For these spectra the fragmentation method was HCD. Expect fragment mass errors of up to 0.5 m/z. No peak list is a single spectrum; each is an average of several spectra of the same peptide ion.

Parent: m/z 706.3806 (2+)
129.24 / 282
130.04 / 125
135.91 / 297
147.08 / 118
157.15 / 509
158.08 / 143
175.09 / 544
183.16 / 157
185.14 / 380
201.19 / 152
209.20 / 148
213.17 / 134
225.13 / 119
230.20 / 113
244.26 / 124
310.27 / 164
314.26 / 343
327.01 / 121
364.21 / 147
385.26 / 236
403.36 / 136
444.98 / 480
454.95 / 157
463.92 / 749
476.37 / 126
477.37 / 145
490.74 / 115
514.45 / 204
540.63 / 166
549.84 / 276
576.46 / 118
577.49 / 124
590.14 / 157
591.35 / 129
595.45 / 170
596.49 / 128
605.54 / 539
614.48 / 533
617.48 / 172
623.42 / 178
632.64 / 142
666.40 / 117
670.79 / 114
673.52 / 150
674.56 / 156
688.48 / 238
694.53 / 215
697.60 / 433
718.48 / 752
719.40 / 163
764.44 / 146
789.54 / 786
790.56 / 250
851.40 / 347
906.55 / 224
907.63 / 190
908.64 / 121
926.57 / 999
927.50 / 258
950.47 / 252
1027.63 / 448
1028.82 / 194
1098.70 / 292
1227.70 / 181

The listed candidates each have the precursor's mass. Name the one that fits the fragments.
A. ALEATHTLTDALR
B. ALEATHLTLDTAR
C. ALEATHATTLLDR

Answer: C (ALEATHATTLLDR).

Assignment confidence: firm
Fragment matches: 926.57 -> y8, 789.54 -> y7, 718.48 -> y6, 463.92 -> y8^2, 175.09 -> y1, 614.48 -> y11^2, 157.15 -> a2, 1027.63 -> y9, 697.60 -> p-18^2, 185.14 -> b2, 314.26 -> b3, 1098.70 -> y10, 549.84 -> y10^2, 927.50 -> y8+i, 790.56 -> y7+i, 385.26 -> b4, 694.53 -> b7, 514.45 -> y9^2, 1028.82 -> y9+i, 1227.70 -> y11, 623.42 -> b6, 617.48 -> y5, 719.40 -> y6+i, 403.36 -> y3, 666.40 -> a7